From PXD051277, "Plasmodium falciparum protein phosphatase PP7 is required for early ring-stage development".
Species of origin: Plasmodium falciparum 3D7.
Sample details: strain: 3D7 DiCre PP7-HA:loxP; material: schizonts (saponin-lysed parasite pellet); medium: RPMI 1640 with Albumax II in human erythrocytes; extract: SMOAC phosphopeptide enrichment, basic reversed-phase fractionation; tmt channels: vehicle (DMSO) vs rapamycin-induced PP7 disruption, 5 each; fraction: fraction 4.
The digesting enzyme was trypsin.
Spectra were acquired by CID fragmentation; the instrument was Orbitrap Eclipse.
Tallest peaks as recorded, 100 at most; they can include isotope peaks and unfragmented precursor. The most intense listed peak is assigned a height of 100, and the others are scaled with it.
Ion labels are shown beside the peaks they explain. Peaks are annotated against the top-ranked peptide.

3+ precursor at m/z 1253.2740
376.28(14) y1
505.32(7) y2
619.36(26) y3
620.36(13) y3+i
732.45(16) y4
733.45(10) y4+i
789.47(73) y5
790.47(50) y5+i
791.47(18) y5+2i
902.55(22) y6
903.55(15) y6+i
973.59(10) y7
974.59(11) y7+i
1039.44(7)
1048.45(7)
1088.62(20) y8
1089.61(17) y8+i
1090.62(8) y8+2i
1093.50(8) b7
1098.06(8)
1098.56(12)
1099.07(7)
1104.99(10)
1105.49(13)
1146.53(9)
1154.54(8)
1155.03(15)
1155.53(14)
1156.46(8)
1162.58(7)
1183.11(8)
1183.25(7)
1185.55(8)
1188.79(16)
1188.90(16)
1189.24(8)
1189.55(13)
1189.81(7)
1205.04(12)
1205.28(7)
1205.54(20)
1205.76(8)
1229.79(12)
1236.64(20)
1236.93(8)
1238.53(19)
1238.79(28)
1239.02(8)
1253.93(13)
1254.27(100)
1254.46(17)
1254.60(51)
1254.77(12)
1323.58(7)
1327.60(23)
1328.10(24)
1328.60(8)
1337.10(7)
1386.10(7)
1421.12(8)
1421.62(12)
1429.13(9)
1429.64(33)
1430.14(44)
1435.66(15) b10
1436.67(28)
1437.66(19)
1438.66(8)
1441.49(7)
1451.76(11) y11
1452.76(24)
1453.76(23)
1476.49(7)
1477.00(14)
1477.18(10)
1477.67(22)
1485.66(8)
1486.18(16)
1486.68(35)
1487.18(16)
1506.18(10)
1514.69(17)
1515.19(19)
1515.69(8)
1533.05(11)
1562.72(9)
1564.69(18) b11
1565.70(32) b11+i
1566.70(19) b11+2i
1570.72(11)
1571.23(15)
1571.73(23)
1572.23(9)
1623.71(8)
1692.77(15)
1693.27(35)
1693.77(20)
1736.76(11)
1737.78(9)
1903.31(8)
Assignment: (tmt)-EETFNNENDIEGNTEEIVDTFDALGLNEK(tmt) [99%]
Molecular formula: C155[13C]8H251N37[15N]2O62
Theoretical neutral mass: 3756.7896 Da
Share of listed intensity explained: 27%
Bonds covered: 12 of 28
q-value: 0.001